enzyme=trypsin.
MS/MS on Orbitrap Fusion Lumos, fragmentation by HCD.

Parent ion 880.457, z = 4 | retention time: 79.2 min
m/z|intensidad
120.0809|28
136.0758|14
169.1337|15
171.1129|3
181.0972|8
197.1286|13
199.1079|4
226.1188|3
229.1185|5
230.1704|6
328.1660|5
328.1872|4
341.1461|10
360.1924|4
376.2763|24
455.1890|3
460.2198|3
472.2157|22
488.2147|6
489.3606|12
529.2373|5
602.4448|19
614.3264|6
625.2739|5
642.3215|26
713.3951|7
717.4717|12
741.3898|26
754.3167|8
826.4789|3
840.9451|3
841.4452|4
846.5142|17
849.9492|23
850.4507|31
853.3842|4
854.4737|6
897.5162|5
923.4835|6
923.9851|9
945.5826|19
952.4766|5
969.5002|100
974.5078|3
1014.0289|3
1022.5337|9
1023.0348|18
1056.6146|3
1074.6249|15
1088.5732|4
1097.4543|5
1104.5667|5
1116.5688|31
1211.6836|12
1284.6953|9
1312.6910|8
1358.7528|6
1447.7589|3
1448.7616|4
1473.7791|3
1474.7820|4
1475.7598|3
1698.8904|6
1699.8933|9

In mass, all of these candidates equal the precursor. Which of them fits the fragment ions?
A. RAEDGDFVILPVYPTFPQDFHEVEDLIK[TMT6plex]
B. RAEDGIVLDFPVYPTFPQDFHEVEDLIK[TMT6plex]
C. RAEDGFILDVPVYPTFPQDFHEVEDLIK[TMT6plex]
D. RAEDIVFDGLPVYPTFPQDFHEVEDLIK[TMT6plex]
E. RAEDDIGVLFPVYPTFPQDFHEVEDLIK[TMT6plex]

(B)
Compare the matched b and y ions: 19 for A, 23 for B, 19 for C, 18 for D and 19 for E.

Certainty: 0.99
Marked peaks:
y1	376.2763
y2	489.3606
y3	602.4448
y4	717.4717
y5	846.5142
y6	945.5826
y7	1074.6249
y8	1211.6836
y9	1358.7528
y10	1473.7791
y12	1698.8904
y12^2+	849.9492
y13^2+	923.4835
y15^2+	1022.5337
b4	472.2157
b5	529.2373
b6	642.3215
b7	741.3898
b8	854.4737
b9	969.5002
b10	1116.5688
b12	1312.6910
b13	1475.7598
y7-H2O	1056.6146
y12-H2O^2+	840.9451
y15-NH3^2+	1014.0289
b4-NH3	455.1890
b9-NH3	952.4766
a6	614.3264
a7	713.3951
a8	826.4789
a10	1088.5732
a12	1284.6953
a13	1447.7589
internal PV-CO	169.1337
internal GI	171.1129
internal PT-H2O	181.0972
internal PV	197.1286
internal PT	199.1079
internal PQ	226.1188
internal LD	229.1185
internal VLD	328.1872
internal PQD	341.1461
internal PVY	360.1924
internal FPQD	488.2147
internal PQDFH	625.2739
internal PQDFHE	754.3167
imm. F	120.0809
imm. Y	136.0758
tag ion	230.1704
y12-H2O^2+ M+1	841.4452
y12^2+ M+1	850.4507
y13^2+ M+1	923.9851
y15^2+ M+1	1023.0348
a13 M+1	1448.7616
y10 M+1	1474.7820
y12 M+1	1699.8933